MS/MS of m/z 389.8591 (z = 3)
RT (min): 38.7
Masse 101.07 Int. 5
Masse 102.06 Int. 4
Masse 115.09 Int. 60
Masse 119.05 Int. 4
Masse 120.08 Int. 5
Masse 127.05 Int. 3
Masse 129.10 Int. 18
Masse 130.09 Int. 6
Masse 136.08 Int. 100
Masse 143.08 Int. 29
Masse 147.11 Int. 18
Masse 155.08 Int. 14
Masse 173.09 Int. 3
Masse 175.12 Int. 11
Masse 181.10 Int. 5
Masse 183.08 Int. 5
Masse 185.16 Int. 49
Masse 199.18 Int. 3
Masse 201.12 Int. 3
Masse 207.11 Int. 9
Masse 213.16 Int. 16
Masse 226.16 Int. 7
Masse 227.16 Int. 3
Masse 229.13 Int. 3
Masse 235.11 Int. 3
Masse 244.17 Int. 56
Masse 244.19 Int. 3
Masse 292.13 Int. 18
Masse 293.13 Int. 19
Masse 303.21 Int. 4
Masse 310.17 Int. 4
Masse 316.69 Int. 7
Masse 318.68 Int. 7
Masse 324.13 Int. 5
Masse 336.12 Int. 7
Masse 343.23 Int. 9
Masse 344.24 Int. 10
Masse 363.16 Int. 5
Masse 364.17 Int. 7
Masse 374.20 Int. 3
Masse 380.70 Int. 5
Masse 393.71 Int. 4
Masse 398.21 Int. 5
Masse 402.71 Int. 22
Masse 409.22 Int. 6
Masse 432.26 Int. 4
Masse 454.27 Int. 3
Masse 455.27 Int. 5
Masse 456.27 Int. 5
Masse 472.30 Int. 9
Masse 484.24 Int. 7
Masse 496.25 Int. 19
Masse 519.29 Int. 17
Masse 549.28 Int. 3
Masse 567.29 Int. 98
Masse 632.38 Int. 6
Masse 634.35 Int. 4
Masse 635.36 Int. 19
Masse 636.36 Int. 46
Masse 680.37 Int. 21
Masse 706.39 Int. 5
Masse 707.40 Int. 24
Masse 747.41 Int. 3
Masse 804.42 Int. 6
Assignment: EAYGDLSERK
Match confidence: very strong
PTMs: none
Chemical formula: C49H78N14O19
Calculated monoisotopic mass: 1166.5568 Da
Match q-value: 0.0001
Source protein: Polypeptide N-acetylgalactosaminyltransferase 4 (Galnt4, O08832)
Residues: 404-413
Order not shown by the fragments: E1-A2
Interpreted peaks: 147.11 = y1, 303.21 = y2, 432.26 = y3, 519.29 = y4, 632.38 = y5, 316.69 = y5++, 747.41 = y6, 374.20 = y6++, 804.42 = y7, 402.71 = y7++, 484.24 = y8++, 129.10 = y1-H2O, 130.09 = y1-NH3, 393.71 = y7-H2O++, 183.08 = b2-H2O, 102.06 = a1, 173.09 = a2, 292.13 = internal-AYG, 336.12 = internal-YGD, 136.08 = imm. Y

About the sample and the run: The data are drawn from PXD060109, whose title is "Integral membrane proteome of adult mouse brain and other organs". The sample material stems from Mus musculus. For digestion, trypsin was used.